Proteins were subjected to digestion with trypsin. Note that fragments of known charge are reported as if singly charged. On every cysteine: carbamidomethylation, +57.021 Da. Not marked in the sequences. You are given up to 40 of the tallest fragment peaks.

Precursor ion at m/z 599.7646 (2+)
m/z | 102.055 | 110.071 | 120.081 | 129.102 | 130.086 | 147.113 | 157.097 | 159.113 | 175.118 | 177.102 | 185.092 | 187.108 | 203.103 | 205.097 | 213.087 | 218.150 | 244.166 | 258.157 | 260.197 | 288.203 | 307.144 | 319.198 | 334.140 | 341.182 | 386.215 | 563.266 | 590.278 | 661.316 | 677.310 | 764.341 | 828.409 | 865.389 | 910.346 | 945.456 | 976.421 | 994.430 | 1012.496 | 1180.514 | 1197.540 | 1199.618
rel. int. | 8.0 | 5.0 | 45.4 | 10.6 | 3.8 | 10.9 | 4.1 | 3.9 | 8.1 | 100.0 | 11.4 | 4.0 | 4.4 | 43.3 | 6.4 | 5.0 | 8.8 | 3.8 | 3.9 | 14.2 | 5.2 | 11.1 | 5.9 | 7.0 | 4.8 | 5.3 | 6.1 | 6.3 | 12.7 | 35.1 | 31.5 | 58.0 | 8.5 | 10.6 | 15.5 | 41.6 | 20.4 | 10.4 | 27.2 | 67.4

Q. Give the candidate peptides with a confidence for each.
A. GFETSNDETAK
Match probability: 99%

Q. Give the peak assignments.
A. {"a2": 177.102, "y8": 865.389, "immonium F": 120.081, "b2": 205.097, "y9": 994.430, "y7": 764.341, "y9-H2O": 976.421, "y6": 677.310, "y3": 319.198, "y1": 147.113, "y1-H2O": 129.102, "immonium E": 102.055, "b3": 334.140, "y5": 563.266, "y2": 218.150, "y1-NH3": 130.086}

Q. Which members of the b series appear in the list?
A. b2 and b3.